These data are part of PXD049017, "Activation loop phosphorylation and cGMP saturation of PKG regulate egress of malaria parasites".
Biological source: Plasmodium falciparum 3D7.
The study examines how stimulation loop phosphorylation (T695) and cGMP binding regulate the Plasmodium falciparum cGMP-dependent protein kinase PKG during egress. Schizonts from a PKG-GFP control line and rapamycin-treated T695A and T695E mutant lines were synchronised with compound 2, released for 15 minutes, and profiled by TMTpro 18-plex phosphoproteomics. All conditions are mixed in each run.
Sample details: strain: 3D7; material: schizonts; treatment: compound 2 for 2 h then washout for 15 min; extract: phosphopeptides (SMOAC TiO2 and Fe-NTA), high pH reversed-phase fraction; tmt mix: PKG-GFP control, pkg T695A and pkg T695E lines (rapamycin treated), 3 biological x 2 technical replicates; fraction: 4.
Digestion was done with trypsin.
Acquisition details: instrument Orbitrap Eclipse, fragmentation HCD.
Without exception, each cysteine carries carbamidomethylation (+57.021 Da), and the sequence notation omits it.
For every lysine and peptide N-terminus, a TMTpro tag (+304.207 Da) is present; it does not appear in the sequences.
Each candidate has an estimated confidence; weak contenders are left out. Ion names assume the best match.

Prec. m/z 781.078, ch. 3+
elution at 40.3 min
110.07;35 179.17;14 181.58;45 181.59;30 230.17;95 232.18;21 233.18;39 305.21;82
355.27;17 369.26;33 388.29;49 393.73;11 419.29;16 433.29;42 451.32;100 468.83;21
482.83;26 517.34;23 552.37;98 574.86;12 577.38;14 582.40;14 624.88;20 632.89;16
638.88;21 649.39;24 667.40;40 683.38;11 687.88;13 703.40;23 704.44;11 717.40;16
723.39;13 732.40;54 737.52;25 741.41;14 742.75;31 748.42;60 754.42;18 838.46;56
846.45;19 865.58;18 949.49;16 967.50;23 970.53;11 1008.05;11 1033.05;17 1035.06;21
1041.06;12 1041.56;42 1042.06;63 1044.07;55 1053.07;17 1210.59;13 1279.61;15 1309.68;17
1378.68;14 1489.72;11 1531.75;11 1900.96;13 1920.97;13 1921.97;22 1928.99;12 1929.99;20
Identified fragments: 451.32 -> y(1), 552.37 -> y(2), 305.21 -> tag ion, 748.42 -> p-H3PO4+++, 838.46 -> y(5), 433.29 -> b(2)++, 667.40 -> y(3), 369.26 -> b(1)++, 482.83 -> b(3)++, 737.52 -> b(1), 649.39 -> y(3)-H2O, 967.50 -> y(6), 517.34 -> b(4)-H3PO4++, 703.40 -> b(7)-H3PO4++, 638.88 -> b(6)-H3PO4++, 846.45 -> b(10)-H3PO4++, 865.58 -> b(2), 949.49 -> y(6)-H2O, 1279.61 -> y(9)-H3PO4, 1378.68 -> y(10)-H3PO4, 1210.59 -> y(8)
Candidate peptides:
1. KQVS(+79.97)NEEGNDTK: very strong
Mods: phosphorylation on S4
Chemical formula: C77[13C]21H165N20[15N]6O36P
Calculated mass: 2340.2144 Da
Share of listed intensity explained: 43%
Protein's organism: Plasmodium falciparum
Observed mass: 2340.212 Da
Residues whose order the peaks leave open: N5-E6, G8-N9